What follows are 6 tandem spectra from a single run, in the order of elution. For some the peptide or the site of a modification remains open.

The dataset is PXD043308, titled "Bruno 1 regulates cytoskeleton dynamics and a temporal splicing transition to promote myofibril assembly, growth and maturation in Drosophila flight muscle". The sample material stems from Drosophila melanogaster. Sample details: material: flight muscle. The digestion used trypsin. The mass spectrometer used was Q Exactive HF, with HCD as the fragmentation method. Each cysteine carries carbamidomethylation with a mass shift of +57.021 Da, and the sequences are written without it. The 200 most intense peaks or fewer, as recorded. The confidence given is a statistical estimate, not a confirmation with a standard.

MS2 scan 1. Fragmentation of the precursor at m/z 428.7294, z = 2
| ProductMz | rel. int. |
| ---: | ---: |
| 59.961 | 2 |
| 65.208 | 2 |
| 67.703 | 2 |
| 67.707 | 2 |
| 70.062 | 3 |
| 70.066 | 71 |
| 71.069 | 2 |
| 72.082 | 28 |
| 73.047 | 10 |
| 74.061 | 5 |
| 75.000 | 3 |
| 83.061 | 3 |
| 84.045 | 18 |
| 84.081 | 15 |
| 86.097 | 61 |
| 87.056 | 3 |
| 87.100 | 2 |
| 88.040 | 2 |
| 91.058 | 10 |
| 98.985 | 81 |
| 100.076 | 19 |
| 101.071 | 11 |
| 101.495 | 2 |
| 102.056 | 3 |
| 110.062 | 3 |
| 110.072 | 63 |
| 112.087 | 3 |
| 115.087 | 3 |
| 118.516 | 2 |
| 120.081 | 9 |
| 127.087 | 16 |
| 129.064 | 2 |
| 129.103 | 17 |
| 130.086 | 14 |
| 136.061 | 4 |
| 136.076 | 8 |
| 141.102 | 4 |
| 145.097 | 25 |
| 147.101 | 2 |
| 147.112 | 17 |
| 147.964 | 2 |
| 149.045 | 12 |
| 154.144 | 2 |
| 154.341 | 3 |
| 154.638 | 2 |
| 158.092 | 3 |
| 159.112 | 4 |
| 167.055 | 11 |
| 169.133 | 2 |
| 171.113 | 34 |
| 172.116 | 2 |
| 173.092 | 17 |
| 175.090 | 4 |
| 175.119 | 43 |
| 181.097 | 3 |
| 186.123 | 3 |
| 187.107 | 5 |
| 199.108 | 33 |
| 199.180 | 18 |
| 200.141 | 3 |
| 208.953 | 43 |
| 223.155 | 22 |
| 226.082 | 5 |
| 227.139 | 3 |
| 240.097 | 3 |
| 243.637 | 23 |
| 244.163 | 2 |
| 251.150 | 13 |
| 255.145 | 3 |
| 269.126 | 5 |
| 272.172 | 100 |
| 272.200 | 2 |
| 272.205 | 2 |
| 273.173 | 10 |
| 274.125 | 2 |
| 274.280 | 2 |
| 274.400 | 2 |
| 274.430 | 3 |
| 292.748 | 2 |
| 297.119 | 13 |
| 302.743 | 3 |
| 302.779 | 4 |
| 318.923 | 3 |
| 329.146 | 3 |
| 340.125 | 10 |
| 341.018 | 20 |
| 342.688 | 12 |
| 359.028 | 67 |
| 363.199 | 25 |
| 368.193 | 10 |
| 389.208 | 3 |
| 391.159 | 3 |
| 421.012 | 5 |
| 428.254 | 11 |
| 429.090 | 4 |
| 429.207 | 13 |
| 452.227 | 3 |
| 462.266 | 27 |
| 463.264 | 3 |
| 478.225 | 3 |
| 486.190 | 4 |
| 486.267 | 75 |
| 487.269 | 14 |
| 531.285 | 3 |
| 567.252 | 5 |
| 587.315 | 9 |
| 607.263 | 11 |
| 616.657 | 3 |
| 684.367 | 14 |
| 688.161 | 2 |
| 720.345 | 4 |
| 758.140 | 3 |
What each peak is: 70.066 -> imm. P, 71.069 -> imm. P iso1, 72.082 -> imm. V, 74.061 -> imm. T, 88.040 -> imm. D, 112.087 -> imm. R-NH3, 145.097 -> a2, 158.092 -> y1-NH3, 173.092 -> b2, 175.119 -> y1, 243.637 -> y4++, 342.688 -> y6++, 486.267 -> y4, 487.269 -> y4 iso1, 587.315 -> y5, 684.367 -> y6
Putative peptide: ATPTPVDR
Match probability: 0.98
Modifications: none; Calculated monoisotopic mass: 855.4450 Da; Precursor mass error: -0.9 ppm; Share of listed intensity explained: 25%; Residues whose order the peaks leave open: A1-T2, P5-D7

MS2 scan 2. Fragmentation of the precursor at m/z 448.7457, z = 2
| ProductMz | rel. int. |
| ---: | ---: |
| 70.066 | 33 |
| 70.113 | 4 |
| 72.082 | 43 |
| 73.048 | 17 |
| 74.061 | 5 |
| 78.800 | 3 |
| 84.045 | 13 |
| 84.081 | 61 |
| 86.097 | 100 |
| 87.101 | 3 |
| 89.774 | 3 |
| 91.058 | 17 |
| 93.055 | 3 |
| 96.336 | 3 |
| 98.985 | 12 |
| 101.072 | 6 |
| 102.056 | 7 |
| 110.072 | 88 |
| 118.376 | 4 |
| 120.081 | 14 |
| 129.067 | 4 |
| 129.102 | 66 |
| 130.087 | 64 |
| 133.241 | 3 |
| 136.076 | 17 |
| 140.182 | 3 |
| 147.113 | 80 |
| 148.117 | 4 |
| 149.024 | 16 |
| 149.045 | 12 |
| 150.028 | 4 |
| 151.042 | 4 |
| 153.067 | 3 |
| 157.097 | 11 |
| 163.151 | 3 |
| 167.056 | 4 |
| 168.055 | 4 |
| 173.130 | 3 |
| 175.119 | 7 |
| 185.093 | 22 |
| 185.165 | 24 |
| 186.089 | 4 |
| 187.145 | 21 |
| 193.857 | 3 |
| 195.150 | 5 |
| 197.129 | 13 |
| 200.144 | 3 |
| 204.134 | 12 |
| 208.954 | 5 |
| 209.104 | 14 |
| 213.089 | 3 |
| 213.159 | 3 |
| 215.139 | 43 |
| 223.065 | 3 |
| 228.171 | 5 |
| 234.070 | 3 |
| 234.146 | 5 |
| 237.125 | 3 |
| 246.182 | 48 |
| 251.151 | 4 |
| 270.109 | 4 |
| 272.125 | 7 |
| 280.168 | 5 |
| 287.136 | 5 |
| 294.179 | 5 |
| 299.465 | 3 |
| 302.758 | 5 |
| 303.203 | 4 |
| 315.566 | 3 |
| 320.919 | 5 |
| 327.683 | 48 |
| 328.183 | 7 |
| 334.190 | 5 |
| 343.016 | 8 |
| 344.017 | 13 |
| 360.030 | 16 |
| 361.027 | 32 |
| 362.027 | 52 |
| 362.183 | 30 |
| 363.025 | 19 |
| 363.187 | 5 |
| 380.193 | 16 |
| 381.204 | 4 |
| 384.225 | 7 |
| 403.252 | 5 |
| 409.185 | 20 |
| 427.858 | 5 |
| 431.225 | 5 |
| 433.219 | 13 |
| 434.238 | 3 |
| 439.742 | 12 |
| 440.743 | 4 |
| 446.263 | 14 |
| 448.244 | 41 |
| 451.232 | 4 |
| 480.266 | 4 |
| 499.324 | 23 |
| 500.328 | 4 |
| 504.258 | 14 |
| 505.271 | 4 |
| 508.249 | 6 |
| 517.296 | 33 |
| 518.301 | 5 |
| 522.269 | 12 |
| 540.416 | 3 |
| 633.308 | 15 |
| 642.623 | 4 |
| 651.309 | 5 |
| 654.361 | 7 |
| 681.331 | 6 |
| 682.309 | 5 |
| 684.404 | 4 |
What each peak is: 70.066 -> imm. P, 72.082 -> imm. V, 84.045 -> imm. Q-NH3, 84.081 -> imm. K-NH3, 101.072 -> imm. Q, 129.102 -> y1-H2O, 130.087 -> y1-NH3, 147.113 -> y1, 148.117 -> y1 iso1, 185.093 -> a2, 204.134 -> y2, 213.089 -> b2, 270.109 -> b3, 303.203 -> y3, 334.190 -> y7-NH3++, 380.193 -> internal PGQP, 439.742 -> parent-H2O++, 499.324 -> y5, 500.328 -> y5 iso1, 684.404 -> y7
Putative peptide: DPGQPVVGK
Match probability: 0.50
Close rivals: anything else, probability 0.50

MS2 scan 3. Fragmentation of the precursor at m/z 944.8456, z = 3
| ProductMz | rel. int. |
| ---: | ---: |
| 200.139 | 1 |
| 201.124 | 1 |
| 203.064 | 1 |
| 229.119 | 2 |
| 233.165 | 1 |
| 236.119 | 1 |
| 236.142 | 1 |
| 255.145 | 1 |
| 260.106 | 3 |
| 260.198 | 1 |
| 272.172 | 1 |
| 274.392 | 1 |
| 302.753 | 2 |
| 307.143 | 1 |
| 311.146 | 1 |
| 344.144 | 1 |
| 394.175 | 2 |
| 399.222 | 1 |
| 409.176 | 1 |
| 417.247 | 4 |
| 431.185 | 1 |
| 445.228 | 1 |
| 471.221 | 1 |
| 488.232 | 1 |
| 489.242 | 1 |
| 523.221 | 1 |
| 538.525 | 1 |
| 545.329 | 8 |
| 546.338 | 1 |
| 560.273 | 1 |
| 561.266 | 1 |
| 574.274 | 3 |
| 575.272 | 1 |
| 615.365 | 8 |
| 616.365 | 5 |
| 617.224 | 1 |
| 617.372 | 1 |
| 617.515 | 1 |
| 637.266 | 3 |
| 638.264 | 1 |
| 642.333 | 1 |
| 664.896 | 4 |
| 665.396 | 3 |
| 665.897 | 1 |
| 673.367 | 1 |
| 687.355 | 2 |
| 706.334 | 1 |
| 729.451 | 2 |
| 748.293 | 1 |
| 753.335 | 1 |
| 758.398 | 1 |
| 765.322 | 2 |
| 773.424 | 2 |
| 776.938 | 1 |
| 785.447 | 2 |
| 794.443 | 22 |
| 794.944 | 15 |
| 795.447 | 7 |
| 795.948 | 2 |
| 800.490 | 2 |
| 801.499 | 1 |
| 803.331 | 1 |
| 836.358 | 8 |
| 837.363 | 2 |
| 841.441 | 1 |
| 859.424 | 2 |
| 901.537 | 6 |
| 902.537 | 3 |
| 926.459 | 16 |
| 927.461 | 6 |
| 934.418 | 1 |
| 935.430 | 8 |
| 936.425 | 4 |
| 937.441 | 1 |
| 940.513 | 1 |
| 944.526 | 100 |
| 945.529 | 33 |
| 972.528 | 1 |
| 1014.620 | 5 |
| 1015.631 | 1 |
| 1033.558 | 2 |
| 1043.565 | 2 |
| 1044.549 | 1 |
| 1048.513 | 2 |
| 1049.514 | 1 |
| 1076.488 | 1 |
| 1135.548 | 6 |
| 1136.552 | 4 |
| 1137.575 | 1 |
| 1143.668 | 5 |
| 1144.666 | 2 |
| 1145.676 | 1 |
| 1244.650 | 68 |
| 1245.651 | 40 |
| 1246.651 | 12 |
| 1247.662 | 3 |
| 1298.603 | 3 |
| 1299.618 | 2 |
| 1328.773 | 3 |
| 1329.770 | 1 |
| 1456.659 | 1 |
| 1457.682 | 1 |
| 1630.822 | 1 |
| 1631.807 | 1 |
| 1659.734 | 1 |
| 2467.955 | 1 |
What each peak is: no assignments
Putative peptide: not identified

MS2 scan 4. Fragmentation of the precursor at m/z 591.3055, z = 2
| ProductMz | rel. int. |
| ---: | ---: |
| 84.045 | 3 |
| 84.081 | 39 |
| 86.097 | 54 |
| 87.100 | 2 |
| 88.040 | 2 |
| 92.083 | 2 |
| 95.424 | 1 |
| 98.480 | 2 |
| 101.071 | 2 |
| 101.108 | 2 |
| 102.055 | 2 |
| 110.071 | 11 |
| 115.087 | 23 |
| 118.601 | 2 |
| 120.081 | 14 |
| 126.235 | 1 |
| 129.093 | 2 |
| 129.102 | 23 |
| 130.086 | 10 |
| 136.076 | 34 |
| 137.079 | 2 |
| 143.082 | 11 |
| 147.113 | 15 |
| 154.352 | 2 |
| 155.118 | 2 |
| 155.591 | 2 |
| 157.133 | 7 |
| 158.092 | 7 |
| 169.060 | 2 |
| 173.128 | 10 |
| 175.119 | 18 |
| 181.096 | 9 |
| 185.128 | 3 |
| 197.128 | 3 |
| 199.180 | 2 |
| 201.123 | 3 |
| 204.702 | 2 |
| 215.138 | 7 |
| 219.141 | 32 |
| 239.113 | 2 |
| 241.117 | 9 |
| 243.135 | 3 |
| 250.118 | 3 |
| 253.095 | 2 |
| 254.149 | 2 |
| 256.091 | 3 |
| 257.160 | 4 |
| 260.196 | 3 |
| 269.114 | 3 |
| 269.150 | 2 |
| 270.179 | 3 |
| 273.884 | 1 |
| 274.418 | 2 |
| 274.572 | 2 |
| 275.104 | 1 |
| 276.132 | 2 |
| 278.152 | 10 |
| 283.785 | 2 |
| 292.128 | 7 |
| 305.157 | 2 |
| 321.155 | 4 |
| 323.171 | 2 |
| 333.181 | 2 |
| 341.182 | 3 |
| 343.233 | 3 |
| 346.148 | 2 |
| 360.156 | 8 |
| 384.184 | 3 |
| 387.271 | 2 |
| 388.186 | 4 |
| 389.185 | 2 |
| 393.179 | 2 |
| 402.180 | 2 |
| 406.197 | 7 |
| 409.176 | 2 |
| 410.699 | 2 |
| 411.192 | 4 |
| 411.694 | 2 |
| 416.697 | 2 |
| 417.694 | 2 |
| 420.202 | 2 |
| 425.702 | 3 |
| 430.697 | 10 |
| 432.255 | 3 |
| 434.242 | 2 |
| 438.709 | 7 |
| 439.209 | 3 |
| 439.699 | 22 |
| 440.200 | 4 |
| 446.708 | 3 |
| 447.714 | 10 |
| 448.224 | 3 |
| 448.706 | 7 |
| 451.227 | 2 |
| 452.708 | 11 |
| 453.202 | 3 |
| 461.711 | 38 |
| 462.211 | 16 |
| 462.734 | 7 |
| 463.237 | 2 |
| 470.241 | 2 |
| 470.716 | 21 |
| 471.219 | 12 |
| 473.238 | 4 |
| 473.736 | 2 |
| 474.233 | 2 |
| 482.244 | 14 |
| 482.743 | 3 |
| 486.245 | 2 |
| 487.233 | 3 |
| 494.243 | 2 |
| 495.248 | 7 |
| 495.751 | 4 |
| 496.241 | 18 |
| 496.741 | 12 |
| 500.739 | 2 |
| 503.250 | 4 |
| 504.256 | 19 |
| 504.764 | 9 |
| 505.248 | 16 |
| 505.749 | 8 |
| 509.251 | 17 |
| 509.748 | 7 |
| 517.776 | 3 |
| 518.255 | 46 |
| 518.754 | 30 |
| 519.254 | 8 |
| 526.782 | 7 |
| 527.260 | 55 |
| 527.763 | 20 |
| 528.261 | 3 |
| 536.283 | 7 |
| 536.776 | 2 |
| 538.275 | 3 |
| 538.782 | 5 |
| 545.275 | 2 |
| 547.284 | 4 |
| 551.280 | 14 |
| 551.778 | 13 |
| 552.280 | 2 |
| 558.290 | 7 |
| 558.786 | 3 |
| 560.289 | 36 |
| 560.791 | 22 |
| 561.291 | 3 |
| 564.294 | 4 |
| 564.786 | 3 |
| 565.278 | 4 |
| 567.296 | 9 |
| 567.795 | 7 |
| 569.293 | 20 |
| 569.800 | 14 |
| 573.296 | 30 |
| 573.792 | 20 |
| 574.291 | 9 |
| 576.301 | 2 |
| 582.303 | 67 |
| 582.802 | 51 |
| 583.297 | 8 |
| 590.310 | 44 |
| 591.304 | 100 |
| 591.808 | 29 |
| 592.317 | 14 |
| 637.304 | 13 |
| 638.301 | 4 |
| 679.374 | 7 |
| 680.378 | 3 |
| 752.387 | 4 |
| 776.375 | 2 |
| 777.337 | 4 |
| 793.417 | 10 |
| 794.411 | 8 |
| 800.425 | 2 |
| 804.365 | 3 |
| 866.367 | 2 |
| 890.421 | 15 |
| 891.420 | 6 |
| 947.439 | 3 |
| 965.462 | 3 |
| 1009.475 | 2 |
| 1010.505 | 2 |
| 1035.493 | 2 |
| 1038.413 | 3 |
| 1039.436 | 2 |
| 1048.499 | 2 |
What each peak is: no assignments
Putative peptide: none found

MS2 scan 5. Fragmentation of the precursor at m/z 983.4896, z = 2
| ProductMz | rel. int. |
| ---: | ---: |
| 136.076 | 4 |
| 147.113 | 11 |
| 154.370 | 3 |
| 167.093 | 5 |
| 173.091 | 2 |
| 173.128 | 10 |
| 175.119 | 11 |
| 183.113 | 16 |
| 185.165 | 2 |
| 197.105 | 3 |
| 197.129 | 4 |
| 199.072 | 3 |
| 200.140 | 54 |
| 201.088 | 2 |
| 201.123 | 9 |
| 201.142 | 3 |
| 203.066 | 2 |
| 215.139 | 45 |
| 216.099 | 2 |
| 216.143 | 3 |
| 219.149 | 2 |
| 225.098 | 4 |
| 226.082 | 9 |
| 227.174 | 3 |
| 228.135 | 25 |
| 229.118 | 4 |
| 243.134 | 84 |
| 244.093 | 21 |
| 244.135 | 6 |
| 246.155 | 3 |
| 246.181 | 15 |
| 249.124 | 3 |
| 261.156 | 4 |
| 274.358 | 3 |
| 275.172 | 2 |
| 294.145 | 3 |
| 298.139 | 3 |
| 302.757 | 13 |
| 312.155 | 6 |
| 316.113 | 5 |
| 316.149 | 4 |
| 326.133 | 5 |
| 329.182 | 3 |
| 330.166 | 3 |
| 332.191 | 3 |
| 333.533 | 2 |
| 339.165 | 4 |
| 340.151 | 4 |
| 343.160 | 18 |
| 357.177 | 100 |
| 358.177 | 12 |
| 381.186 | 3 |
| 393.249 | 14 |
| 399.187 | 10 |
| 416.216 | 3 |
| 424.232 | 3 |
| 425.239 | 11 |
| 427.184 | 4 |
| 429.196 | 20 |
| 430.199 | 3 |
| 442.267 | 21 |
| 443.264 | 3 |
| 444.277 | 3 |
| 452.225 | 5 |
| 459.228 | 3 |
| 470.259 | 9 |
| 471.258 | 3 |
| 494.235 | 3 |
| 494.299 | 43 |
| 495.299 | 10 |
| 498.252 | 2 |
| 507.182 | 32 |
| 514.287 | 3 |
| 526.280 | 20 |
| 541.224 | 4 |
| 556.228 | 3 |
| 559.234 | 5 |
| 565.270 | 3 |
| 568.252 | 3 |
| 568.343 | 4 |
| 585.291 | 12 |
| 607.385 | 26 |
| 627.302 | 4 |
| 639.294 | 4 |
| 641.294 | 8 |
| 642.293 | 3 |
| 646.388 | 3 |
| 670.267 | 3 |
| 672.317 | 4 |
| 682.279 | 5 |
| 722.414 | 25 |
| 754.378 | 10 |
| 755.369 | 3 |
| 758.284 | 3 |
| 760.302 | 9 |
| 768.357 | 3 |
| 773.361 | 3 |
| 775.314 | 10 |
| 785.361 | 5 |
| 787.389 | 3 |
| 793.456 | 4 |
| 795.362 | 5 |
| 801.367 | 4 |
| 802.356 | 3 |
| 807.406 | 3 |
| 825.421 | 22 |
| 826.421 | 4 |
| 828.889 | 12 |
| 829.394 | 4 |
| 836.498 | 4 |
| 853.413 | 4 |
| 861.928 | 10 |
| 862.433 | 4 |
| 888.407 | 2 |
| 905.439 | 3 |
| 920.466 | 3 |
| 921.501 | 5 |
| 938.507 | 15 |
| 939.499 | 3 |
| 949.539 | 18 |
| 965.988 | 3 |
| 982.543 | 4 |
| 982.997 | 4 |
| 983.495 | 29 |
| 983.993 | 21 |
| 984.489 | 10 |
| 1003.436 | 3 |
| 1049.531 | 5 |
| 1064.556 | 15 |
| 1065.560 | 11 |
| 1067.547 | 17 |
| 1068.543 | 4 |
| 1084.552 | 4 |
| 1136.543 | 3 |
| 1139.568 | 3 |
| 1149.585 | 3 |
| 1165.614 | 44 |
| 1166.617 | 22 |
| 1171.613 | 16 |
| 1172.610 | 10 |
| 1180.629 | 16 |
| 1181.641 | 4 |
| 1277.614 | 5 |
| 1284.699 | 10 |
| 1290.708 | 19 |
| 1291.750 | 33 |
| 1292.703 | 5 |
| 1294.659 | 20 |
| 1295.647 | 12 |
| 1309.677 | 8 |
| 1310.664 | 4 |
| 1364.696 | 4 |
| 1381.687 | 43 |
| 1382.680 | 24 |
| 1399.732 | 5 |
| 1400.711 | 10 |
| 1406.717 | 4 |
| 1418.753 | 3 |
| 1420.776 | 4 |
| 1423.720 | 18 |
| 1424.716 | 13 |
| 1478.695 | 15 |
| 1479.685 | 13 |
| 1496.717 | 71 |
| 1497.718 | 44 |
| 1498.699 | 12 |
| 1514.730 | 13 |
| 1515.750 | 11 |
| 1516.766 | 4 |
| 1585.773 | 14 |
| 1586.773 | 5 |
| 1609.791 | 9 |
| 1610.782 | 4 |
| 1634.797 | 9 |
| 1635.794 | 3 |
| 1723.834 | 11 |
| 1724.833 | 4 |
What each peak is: 147.113 -> y1, 200.140 -> internal NI-CO, 201.123 -> internal ID-CO, 201.142 -> internal NI-CO iso1, 203.066 -> internal DS, 215.139 -> a2, 216.099 -> internal EN-CO, 216.143 -> a2 iso1, 226.082 -> internal EN-H2O, 228.135 -> internal NI, 229.118 -> internal ID, 243.134 -> b2, 244.093 -> internal EN, 244.135 -> b2 iso1, 246.181 -> y2, 249.124 -> internal TF, 298.139 -> internal IDS-H2O, 312.155 -> internal DIT-H2O, 316.149 -> internal IDS, 329.182 -> a3, 330.166 -> internal DIT, 339.165 -> b3-H2O, 340.151 -> b3-NH3, 343.160 -> internal NID, 357.177 -> b3, 358.177 -> b3 iso1, 393.249 -> y3, 442.267 -> a4, 470.259 -> b4, 471.258 -> b4 iso1, 494.299 -> y4, 495.299 -> y4 iso1, 568.252 -> b5-NH3, 585.291 -> b5, 607.385 -> y5, 672.317 -> b6, 722.414 -> y6, 801.367 -> b7, 853.413 -> y15-H2O++, 949.539 -> y8, 1064.556 -> y9, 1065.560 -> y9 iso1, 1165.614 -> y10, 1166.617 -> y10 iso1, 1277.614 -> y11-NH3, 1294.659 -> y11, 1381.687 -> y12, 1382.680 -> y12 iso1, 1478.695 -> y13-H2O, 1496.717 -> y13, 1497.718 -> y13 iso1, 1609.791 -> y14, 1610.782 -> y14 iso1, 1723.834 -> y15, 1724.833 -> y15 iso1
Putative peptide: LENIDSETDNLDITFVK
Match probability: 0.99
Modifications: none; Calculated monoisotopic mass: 1964.9579 Da; Precursor mass error: +3.4 ppm; Share of listed intensity explained: 54%; Residues whose order the peaks leave open: L1-E2, N10-L11

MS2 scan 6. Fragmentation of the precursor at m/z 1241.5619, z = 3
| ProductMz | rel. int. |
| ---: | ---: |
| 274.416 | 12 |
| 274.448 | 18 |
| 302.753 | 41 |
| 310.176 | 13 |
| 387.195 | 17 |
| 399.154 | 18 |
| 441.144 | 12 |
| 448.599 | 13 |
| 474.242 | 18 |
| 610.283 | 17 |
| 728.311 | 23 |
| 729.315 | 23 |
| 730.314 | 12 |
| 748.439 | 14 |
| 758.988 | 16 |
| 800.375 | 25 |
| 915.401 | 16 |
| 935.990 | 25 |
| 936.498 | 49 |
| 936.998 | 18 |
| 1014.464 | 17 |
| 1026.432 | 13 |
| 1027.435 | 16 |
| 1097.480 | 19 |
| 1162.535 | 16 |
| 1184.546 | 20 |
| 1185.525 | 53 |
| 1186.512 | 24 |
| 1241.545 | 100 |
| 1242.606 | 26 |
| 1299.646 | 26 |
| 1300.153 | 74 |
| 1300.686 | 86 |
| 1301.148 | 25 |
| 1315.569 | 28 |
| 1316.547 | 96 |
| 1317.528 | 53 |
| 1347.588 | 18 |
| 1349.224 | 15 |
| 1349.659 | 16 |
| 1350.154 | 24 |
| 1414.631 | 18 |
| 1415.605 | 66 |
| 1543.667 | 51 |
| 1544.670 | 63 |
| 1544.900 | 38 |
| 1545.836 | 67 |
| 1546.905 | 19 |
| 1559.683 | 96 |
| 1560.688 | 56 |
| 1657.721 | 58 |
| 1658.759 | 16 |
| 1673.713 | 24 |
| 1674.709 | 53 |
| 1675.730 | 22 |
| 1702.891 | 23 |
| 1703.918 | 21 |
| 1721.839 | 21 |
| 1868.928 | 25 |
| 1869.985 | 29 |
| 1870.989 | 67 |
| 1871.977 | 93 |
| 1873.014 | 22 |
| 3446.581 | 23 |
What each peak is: 399.154 -> internal PDGE, 474.242 -> y4, 800.375 -> y6, 915.401 -> y7, 1014.464 -> y8, 1317.528 -> b11, 1347.588 -> y11, 1543.667 -> b13, 1544.670 -> b13 iso1, 1559.683 -> y13, 1560.688 -> y13 iso1, 1657.721 -> b14-NH3, 1673.713 -> y14, 1674.709 -> b14
Putative peptide: DEDNDYIVDHTIIMYLVNPDGEFVDYYGQNR
Match probability: 0.90
Modifications: none; Calculated monoisotopic mass: 3721.6519 Da; Precursor mass error: +3.2 ppm; Share of listed intensity explained: 26%; Residues whose order the peaks leave open: D1-T11, Y15-V17, P19-D20, G21-F23, G28-R31